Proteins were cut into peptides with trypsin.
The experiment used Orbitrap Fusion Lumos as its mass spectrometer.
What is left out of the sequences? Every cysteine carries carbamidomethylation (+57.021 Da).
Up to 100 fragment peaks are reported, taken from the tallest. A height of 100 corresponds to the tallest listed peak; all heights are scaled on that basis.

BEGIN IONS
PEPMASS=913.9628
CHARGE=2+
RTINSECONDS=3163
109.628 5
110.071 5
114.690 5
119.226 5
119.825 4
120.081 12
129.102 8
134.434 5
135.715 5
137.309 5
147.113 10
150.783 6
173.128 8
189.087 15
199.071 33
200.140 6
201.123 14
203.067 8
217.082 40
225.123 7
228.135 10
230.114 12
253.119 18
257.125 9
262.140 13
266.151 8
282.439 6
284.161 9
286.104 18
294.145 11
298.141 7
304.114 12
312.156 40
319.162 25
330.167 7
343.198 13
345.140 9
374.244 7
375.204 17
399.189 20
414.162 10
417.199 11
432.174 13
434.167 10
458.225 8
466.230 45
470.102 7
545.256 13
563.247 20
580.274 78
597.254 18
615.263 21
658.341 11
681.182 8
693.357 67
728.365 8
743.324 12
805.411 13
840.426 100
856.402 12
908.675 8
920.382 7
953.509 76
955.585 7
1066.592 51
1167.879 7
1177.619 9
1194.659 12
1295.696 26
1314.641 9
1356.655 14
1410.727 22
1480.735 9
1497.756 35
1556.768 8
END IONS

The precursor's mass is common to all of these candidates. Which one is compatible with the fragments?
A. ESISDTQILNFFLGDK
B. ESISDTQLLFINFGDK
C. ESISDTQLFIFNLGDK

Option B.

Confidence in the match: 99%
Marked peaks: 840.426 is y_7, 580.274 is y_5, 953.509 is y_8, 693.357 is y_6, 1066.592 is y_9, 466.230 is y_4, 312.156 is b_3-H2O, 217.082 is b_2, 1497.756 is y_13, 199.071 is b_2-H2O, 1295.696 is y_11, 319.162 is y_3, 1410.727 is y_12, 615.263 is b_6-H2O, 563.247 is y_5-NH3, 399.189 is b_4-H2O, 286.104 is internal SDT-H2O, 375.204 is internal FIN, 189.087 is a_2, 201.123 is internal SI, 262.140 is y_2, 343.198 is internal TQL, 432.174 is internal SDTQ, 304.114 is internal SDT, 1194.659 is y_10, 743.324 is b_7-H2O, 230.114 is internal TQ, 120.081 is Imm-F, 856.402 is b_8-H2O, 417.199 is b_4, 434.167 is internal NFGD, 228.135 is internal IN, 147.113 is y_1, 1177.619 is y_10-NH3, 345.140 is internal DTQ, 1480.735 is y_13-NH3, 173.128 is internal SI-CO, 129.102 is y_1-H2O, 458.225 is internal DTQL, 203.067 is internal SD, 330.167 is b_3, 374.244 is internal LLF, 200.140 is internal IN-CO